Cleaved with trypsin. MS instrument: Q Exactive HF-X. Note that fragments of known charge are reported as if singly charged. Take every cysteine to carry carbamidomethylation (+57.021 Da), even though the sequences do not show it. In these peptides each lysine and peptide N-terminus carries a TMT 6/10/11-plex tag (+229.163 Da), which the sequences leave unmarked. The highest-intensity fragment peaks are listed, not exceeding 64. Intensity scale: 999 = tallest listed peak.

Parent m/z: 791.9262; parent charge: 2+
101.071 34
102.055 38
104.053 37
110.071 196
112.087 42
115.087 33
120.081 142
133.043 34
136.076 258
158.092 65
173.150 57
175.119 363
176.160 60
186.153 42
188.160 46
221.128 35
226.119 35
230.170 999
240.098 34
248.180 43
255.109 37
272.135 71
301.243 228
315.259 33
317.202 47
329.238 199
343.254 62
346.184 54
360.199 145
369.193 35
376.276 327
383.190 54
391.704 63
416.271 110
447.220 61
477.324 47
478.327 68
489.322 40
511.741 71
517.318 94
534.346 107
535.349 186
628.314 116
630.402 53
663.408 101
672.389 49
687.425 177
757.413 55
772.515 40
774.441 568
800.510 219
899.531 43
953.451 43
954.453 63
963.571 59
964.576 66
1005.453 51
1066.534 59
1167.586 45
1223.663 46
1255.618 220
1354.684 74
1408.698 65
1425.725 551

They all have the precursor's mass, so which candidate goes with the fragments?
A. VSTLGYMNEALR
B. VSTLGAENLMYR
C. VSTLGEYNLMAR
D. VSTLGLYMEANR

VSTLGLYMEANR, listed as D. Matched b and y ions by option: 9 for A, 9 for B, 9 for C and 13 for D.

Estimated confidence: firm, 99%
Peak labels: 102.055 = E immonium, 104.053 = M immonium, 112.087 = R-NH3 immonium, 136.076 = Y immonium, 158.092 = y1-NH3, 175.119 = y1, 230.170 = tag ion, 272.135 = y2-NH3, 301.243 = a1, 329.238 = b1, 360.199 = y3, 416.271 = b2, 489.322 = a3, 517.318 = b3, 630.402 = b4, 687.425 = b5, 772.515 = a6, 800.510 = b6, 953.451 = y8, 963.571 = b7, 964.576 = b7 isotope, 1066.534 = y9, 1167.586 = y10, 1223.663 = b9